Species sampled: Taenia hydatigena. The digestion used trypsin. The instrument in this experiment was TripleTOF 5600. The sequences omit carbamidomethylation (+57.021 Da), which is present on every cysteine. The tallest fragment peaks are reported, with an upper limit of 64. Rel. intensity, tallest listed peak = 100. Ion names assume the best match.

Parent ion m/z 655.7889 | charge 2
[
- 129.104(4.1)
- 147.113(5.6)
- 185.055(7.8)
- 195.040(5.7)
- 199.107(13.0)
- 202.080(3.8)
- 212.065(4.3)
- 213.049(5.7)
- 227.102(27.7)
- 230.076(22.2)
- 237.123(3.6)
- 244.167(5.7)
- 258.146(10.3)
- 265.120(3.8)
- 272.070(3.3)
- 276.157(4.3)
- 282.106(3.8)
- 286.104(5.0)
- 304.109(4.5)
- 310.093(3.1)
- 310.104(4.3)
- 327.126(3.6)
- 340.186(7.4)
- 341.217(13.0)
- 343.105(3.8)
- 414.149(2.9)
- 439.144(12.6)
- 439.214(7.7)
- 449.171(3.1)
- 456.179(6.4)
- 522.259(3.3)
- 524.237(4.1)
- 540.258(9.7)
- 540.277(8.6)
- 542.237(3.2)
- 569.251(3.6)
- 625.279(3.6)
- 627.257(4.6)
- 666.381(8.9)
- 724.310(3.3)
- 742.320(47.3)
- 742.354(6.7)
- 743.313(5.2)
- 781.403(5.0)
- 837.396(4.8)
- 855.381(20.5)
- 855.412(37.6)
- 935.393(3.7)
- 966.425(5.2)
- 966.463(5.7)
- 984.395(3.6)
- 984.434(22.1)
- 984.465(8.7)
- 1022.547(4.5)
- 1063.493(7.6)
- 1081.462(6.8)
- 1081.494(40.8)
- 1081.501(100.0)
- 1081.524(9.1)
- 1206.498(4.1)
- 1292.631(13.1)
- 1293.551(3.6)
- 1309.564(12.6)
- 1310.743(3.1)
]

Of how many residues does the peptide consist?
Residues: 11.

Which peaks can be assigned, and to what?
1081.501 y(9)+
742.320 y(6)+
855.412 y(7)+
227.102 int PE
230.076 b(2)+
199.107 int PE-CO
439.144 b(4)-NH3+
258.146 y(2)-H2O+
540.258 y(4)+
984.465 y(8)+
439.214 y(3)+
1063.493 y(9)-H2O+
340.186 int PEL
456.179 b(4)+
213.049 b(2)-NH3+
147.113 y(1)+
966.425 y(8)-H2O+
837.396 y(7)-H2O+
212.065 b(2)-H2O+
310.104 b(3)-NH3+
276.157 y(2)+
202.080 a(2)+
327.126 b(3)+
569.251 b(5)+
522.259 y(4)-H2O+
724.310 y(6)-H2O+

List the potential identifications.
DNPELSDTYEK
Chance of being right: 0.99